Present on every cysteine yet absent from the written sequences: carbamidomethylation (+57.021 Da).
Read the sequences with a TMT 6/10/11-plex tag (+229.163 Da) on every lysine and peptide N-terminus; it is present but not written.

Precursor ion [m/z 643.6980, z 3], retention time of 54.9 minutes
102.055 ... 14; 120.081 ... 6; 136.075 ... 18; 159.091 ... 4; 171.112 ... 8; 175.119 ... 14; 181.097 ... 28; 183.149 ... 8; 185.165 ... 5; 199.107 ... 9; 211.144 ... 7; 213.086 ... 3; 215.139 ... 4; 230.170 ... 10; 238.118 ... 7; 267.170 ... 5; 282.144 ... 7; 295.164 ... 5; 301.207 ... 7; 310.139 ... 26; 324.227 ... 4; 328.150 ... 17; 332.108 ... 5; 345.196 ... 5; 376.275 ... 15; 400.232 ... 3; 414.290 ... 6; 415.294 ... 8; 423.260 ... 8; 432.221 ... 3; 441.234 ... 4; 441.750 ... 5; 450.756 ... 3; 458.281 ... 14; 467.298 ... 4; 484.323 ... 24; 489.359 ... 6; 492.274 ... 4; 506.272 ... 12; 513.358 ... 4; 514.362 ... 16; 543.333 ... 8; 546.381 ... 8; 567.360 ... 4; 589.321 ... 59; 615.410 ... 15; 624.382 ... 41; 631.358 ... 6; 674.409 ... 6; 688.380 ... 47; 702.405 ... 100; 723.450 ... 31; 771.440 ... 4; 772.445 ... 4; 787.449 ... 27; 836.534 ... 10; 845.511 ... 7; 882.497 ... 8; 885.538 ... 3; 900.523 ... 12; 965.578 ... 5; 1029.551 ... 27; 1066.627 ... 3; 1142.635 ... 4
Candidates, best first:
1) DLMLPTEIVGM[+15.9949]PIVR [very strong]
Modified residues: oxidation on M11
Molecular formula: C83[13C]4H150N19[15N]O24S2
Calculated monoisotopic mass: 1928.0678 Da
Precursor error: +2.3 ppm
Backbone bonds with an ion: 10 of 14
Organism: Oceanidesulfovibrio marinus
Order taken from the database: P5-E7, P12-V14
Marked peaks: 102.055 Imm-E, 171.112 internal PT-28, 175.119 y1, 181.097 internal PT-18, 183.149 internal LP-28, 199.107 internal PT, 211.144 internal LP, 230.170 whole tag, 310.139 internal PTE-18, 328.150 internal PTE, 345.196 b1, 441.234 internal LPTE, 458.281 b2, 467.298 y4-17, 484.323 y4, 567.360 y5-64, 589.321 b3, 624.382 y6-64, 631.358 y5, 674.409 a4, 688.380 y6, 702.405 b4, 723.450 y7-64, 787.449 y7, 836.534 y8-64, 882.497 b6-18, 965.578 y9-64, 1029.551 b7, 1066.627 y10-64, 1142.635 b8

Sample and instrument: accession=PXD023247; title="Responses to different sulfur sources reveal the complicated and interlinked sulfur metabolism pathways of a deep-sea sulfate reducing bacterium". The sample derives from Oceanidesulfovibrio marinus. Conditions of this sample: run type: fraction series; strain: CS1; material: cells. Digest: trypsin. Instrument: Q Exactive Plus (fragmentation by HCD).